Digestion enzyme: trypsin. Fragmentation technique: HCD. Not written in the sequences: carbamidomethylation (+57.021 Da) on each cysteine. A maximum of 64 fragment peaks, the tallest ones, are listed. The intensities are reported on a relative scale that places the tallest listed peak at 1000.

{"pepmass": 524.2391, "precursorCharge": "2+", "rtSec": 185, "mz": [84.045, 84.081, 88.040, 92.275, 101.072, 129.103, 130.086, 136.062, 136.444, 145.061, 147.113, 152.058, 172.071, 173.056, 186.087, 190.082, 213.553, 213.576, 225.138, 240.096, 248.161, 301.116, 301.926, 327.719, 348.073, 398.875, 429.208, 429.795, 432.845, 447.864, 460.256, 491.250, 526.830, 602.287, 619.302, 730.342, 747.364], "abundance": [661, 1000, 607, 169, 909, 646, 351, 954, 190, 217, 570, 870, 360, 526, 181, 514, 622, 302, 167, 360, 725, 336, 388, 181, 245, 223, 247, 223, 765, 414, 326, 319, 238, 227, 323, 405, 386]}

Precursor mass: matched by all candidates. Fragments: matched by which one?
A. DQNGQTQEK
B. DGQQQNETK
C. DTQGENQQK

B

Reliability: very strong
Ion assignments: Imm-K-NH3 = 84.08, Imm-Q = 101.07, y2 = 248.16, Imm-E-H2O = 84.05, y1-H2O = 129.10, a1 = 88.04, y1 = 147.11, b2 = 173.06, y6-NH3 = 730.34, y6 = 747.36, y1-NH3 = 130.09, b3 = 301.12, y5 = 619.30, y4 = 491.25, y7-H2O++ = 429.21, y5-NH3 = 602.29, a2 = 145.06